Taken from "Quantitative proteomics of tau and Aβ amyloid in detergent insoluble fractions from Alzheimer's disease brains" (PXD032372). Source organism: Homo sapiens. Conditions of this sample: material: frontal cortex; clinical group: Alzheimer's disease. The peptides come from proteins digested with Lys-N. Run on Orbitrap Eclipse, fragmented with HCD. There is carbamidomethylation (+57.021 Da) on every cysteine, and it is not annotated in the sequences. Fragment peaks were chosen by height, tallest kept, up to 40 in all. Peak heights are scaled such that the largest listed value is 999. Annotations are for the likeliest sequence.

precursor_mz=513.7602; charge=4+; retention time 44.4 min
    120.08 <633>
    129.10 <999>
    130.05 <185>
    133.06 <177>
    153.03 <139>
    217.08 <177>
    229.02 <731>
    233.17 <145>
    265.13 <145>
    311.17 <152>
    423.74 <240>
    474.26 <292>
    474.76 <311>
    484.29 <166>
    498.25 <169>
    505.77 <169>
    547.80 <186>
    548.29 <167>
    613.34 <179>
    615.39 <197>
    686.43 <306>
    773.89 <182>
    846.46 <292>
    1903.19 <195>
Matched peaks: y6 = 615.39 | y7 +A = 686.43 | y8 +C = 846.46 | y8^2 = 423.74 | y9^2 +T = 474.26 | y10^2 +F = 547.80 | b4 = 484.29 | b5 +E = 613.34 | imm. F = 120.08 | y9^2 M+1 = 474.76
Hits:
* KNQLEESEFTCAAAVKAR: 90%
Bond coverage: 7 of 17 | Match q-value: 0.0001 | Protein match: Unconventional myosin-XVIIIa (MYO18A, Q92614) | Protein positions: 1689-1706 | Measured neutral mass: 2051.012 Da | Order not shown by the fragments: K1-L4, E6-E8, A13-R18